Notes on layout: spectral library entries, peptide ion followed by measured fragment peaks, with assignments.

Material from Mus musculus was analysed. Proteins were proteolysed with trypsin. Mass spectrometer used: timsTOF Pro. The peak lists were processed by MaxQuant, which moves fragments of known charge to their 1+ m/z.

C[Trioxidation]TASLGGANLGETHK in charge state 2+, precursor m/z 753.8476
253.046 0.03 <b2+>; 262.149 0.02
284.169 0.04 <y2+>; 296.089 0.04 <a3+>
306.074 0.03 <b3-H2O+>; 324.083 0.11 <b3+>
366.093 0.02; 368.193 0.02 <y3-NH3+>
383.120 0.08 <a4+>; 385.214 0.09 <y3+>
393.104 0.32 <b4-H2O+>; 396.182 0.02
411.114 0.17 <b4+>; 413.213 0.02
469.237 0.02; 478.196 0.03
506.188 0.12 <b5-H2O+>; 514.261 0.04 <y4+>
524.199 0.03 <b5+>; 553.270 0.04 <y5-H2O+>
571.281 0.29 <y5+>; 581.222 0.06 <b6+>
613.329 0.03; 618.819 0.04 <y13-H2O++>
638.243 0.05 <b7+>; 666.354 0.02 <y6-H2O+>
684.365 0.22 <y6+>; 709.277 0.02 <b8+>
718.348 0.03; 762.365 0.02
780.395 0.02 <y7-H2O+>; 781.381 0.05 <y7-NH3+>
798.407 0.24 <y7+>; 809.393 0.02
823.324 0.02 <b9+>; 837.387 0.04
852.428 0.02 <y8-NH3+>; 855.395 0.04
869.446 0.15 <y8+>; 908.450 0.02 <y9-H2O+>
909.446 0.02 <y9-NH3+>; 920.406 0.05
926.470 0.27 <y9+>; 936.412 0.03 <b10+>
965.480 0.04 <y10-H2O+>; 966.459 0.02 <y10-NH3+>
966.471 0.08; 983.489 1.00 <y10+>
1078.552 0.04 <y11-H2O+>; 1083.467 0.04
1096.574 0.38 <y11+>; 1165.588 0.07 <y12-H2O+>
1183.605 0.38 <y12+>; 1230.543 0.06
1254.642 0.27 <y13+>; 1337.678 0.05 <y14-H2O+>
1355.689 0.09 <y14+>; 1389.679 0.05
1399.631 0.02; 1406.696 0.03
1470.661 0.03; 1488.674 0.10
1491.669 0.03; 1506.691 0.55 <precursor+>
Match confidence: 0.90

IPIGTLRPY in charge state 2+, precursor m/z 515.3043
255.152 0.01; 279.132 0.04 <y2+>
410.231 0.02; 419.187 0.01
428.259 0.04 <internal GTLR>; 435.234 0.02 <y3+>
450.258 0.01; 455.198 0.01
455.701 0.02; 466.711 0.01
493.717 0.01; 506.727 0.02
525.317 0.01; 541.346 0.02
543.325 0.02; 548.319 0.03 <y4+>
621.377 0.02; 638.394 0.02 <internal PIGTLR>
649.365 0.09 <y5+>; 656.404 0.03
688.371 0.04 <y6-H2O+>; 706.386 1.00 <y6+>
751.475 0.01 <b7+>; 753.458 0.03
775.451 0.02; 802.454 0.02
819.471 0.64 <y7+>; 829.456 0.02
898.497 0.01; 916.522 0.48 <y8+>
926.419 0.02; 934.397 0.01
960.496 0.01; 968.426 0.03
1029.595 0.03
Match confidence: 0.99

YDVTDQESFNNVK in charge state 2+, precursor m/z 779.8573
251.102 0.11 <a2+>; 276.132 0.10
280.096 0.07; 298.138 0.05
378.163 0.13 <b3+>; 405.198 0.10
431.174 0.06 <internal DVTD>; 434.188 0.06
444.204 0.05; 457.237 0.06 <y4-NH3+>
461.199 0.20 <b4-H2O+>; 465.211 0.13
474.265 0.12 <y4+>; 531.239 0.06
534.234 0.10; 545.265 0.05
558.218 0.05; 563.284 0.14
589.251 0.05; 594.236 0.17 <b5+>
604.275 0.07; 605.272 0.26
621.331 0.27 <y5+>; 623.217 0.07
708.365 0.69 <y6+>; 722.302 0.17 <b6+>
750.291 0.05; 757.324 0.07
761.367 0.11; 761.838 0.07
762.356 0.23; 771.867 0.10
772.332 0.07; 834.333 0.09
837.408 0.71 <y7+>; 851.337 0.05 <b7+>
852.360 0.08; 921.400 0.07
922.394 0.13; 923.393 0.13
924.397 0.19; 948.451 0.09 <y8-NH3+>
949.440 0.10; 957.409 0.14
965.468 0.38 <y8+>; 992.442 0.09
993.432 1.00; 1036.450 0.05
1063.472 0.06 <y9-NH3+>; 1080.495 0.70 <y9+>
1091.492 0.06; 1093.500 0.23
1164.521 0.13 <y10-NH3+>; 1181.546 0.98 <y10+>
1205.678 0.05; 1262.585 0.06 <y11-H2O+>
1273.694 0.05; 1280.609 0.32 <y11+>
1281.638 0.05; 1350.614 0.06
1368.635 0.05; 1395.638 0.05 <y12+>
1540.689 0.22; 1558.716 0.71
Match confidence: 0.99